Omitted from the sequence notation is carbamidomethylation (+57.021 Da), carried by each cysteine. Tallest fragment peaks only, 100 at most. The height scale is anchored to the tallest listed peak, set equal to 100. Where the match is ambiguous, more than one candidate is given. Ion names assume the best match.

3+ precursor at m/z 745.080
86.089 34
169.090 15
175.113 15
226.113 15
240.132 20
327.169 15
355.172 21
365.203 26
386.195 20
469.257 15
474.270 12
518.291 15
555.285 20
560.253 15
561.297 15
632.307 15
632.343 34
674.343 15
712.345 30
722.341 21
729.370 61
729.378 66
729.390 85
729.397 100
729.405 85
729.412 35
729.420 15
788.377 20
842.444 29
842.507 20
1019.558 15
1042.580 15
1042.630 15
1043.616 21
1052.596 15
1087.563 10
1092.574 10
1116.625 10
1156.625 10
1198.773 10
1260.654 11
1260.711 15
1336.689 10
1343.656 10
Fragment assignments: 561.297: y5, 632.343: y6, 729.390: y7, 365.203: y7++, 1042.580: y10, 674.343: b6, 1092.574: b10, 1260.654: b12-H2O
Top candidate: VLGLCMFLTGVSLLPAVSAER (confidence 90%)
Modifications: only the fixed ones; Calculated mass: 2232.2010 Da; Bonds covered: 6 of 20; Protein: Mas-related G-protein coupled receptor member F (MRGPRF, Q96AM1); Taxon: Homo sapiens; Observed mass: 2232.218 Da; Order not shown by the fragments: V1-M6, F7-G10, S12-L14, V17-R21

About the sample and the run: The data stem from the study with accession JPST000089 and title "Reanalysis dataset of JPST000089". Sample organism: Homo sapiens. Experimental condition: strain: TIG-120; material: dermal fibroblast cells. enzyme=trypsin. MS used: TripleTOF 5600.